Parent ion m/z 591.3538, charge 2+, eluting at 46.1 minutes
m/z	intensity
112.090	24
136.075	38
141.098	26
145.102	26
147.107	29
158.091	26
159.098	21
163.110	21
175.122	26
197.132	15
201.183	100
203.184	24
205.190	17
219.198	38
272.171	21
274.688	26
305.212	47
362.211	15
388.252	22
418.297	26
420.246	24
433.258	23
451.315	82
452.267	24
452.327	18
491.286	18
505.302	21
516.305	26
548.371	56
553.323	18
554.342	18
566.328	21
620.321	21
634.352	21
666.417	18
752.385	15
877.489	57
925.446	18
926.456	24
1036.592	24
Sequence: [iTRAQ8plex]-TFLLMPR (prob. 90%)
Formula: C48[13C]7H92N13[15N]O12S
Mass error: -1.2 ppm
Explained intensity: 16%
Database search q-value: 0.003
Protein: Equilibrative nucleobase transporter 1 (SLC43A3, Q8NBI5)
Position in protein: 204-210
Peak labels: y1-17 158.09 | y1 175.12 | y2 272.17 | intact tag 305.21 | y4 516.31 | b2 553.32 | b3 666.42

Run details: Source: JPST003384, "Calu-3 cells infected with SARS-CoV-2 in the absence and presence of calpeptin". Sample: Homo sapiens. Sample conditions: strain: Calu-3; material: cells. Proteins were proteolysed with trypsin. The measurements were made on TripleTOF 5600.